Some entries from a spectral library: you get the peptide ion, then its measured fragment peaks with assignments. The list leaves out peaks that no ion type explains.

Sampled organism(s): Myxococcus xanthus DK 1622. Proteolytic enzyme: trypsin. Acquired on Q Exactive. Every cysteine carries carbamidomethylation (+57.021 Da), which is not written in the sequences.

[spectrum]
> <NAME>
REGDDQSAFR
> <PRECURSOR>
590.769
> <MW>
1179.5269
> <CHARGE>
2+
| ProductMz | Int. [%] | label |
| ----- | ----- | ----- |
| 84.045 | 27 | E-H2O immonium |
| 101.072 | 21 | Q immonium |
| 112.087 | 18 | R-NH3 immonium |
| 120.081 | 35 | F immonium |
| 157.108 | 19 | y1-H2O |
| 158.093 | 26 | y1-NH3 |
| 175.119 | 77 | y1 |
| 305.161 | 22 | y2-NH3 |
| 458.198 | 40 | b4 |
| 556.202 | 9 | b5-NH3 |
| 573.225 | 52 | b5 |
| 581.765 | 20 | precursor-H2O++ |
| 582.259 | 100 | precursor-NH3++ |
| 608.313 | 56 | y5 |
| 723.345 | 27 | y6 |
| 859.349 | 16 | b8 |
| 895.395 | 8 | y8 |
| 1024.435 | 23 | y9 |
P(correct): 99%